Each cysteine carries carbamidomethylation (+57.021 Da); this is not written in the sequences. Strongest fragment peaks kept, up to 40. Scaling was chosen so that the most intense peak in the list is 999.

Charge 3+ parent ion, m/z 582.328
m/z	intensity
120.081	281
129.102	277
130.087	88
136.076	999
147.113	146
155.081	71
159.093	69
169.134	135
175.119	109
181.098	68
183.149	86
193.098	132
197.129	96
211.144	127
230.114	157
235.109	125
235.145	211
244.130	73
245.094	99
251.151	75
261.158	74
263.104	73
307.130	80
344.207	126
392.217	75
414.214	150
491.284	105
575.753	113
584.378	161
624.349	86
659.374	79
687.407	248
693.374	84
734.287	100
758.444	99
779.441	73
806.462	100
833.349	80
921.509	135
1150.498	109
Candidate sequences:
1. IHYPLISYAPVVSASK [firm, 99%]
Theoretical neutral mass: 1743.9560 Da
Intensity explained: 59%
Precursor neutral mass: 1743.962 Da
Matched peaks: 136.076 Imm-Y; 129.102 y_1-H2O; 687.407 y_7; 414.214 b_3; 147.113 y_1; 169.134 internal PV-CO; 921.509 y_9; 211.144 internal PL; 344.207 y_7²⁺; 235.109 internal YA; 491.284 y_5; 806.462 b_7-H2O; 758.444 y_8; 197.129 internal PV; 130.087 y_1-NH3; 183.149 internal PL-CO; 624.349 b_5; 251.151 b_2; 392.217 y_4

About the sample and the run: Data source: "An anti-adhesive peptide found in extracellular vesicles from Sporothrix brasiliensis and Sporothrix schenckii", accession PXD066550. The sample was taken from Sporothrix sp. The proteins were cleaved with trypsin. Acquired on Orbitrap Exploris 480 with HCD.